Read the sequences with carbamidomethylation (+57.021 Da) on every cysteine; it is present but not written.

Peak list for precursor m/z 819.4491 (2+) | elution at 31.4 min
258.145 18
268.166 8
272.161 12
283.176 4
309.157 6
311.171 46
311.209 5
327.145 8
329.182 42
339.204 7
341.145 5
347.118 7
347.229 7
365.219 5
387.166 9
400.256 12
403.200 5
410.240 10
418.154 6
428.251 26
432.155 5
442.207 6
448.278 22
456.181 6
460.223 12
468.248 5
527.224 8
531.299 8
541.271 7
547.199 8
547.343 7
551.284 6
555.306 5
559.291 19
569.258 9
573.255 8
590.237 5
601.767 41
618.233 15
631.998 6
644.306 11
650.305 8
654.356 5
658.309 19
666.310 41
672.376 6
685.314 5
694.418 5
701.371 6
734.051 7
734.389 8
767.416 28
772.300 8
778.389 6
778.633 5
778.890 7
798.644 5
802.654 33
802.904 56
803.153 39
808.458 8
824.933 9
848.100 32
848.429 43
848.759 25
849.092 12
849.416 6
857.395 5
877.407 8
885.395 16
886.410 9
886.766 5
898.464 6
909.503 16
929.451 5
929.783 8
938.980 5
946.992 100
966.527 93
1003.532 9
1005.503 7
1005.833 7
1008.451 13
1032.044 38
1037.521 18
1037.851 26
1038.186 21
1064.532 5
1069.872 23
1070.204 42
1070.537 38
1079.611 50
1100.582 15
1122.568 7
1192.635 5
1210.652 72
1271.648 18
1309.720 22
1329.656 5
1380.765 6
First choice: GVTAVMIGTNFVTVTK (firm)
Modifications: none | Molecular formula: C73H124N18O22S | Error: -1.3 ppm | Matched intensity: 32% | Organism: Myxococcus xanthus | Precursor neutral mass: 1636.884 Da
Assigned peaks:
966.53  y9
1210.65  y11
1079.61  y10
311.17  b4-H2O
329.18  b4
428.25  b5
1309.72  y12
448.28  y4
559.29  b6
258.15  b3
909.50  y8
400.26  a5
272.16  int VTA
410.24  b5-H2O
808.46  y7
531.30  y10-H2O^2
547.34  y5
347.23  y3
672.38  b7
1380.77  y13
1192.64  y11-H2O
403.20  int TAVM
694.42  y6
Probably co-isolated: AEWCAPGIPPNLEDPNMHGLPFDAALRPHQSEQLQR (5+, m/z 819.20): b3 387.17, b4 547.20, b5 618.23, b8 885.40, y9 1122.57

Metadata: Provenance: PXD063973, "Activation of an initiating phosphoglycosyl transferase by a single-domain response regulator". This sample is of Myxococcus xanthus DK 1622 origin. Sample details: strain: DK1622 background; material: cells. The peptides come from proteins digested with trypsin. Instrument: Orbitrap Exploris 480, HCD.